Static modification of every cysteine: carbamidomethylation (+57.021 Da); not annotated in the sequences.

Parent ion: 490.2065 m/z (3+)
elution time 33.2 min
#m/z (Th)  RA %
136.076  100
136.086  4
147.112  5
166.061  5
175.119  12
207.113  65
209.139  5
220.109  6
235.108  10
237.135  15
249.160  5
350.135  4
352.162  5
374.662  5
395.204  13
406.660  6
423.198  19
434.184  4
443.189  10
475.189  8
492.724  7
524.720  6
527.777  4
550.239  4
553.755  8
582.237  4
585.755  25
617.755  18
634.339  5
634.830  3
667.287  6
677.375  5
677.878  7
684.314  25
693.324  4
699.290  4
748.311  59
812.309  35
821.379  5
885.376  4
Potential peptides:
1. AYADVHPM[Oxidation]M[Oxidation]MDR, 35%
2. AYADVHPM[Oxidation]MM[Oxidation]DR, 30%
3. AYADVHPMM[Oxidation]M[Oxidation]DR, 30%
The site of the modification is ambiguous.
Protein: Carboxypeptidase Z (Cpz, Q8R4V4)
Position in protein: 422-433
Measured neutral mass: 1467.598 Da
Peak annotations (top candidate): 175.119 -> y1 | 812.309 -> y6 | 406.660 -> y6++ | 475.189 -> y7++ | 582.237 -> y9++ | 617.755 -> y10++ | 699.290 -> y11++ | 235.108 -> b2 | 524.720 -> b9++ | 748.311 -> y6-CH4SO | 374.662 -> y6-CH4SO++ | 885.376 -> y7-CH4SO | 443.189 -> y7-CH4SO++ | 550.239 -> y9-CH4SO++ | 585.755 -> y10-CH4SO++ | 667.287 -> y11-CH4SO++ | 207.113 -> a2 | 209.139 -> int. VH-CO | 237.135 -> int. VH | 350.135 -> int. YAD | 352.162 -> int. DVH | 423.198 -> int. ADVH | 136.076 -> immonium Y

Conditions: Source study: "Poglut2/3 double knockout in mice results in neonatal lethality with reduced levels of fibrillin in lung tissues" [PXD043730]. This sample is of Mus musculus origin. The protein sample was treated with trypsin for digestion. Measured on Q Exactive (HCD).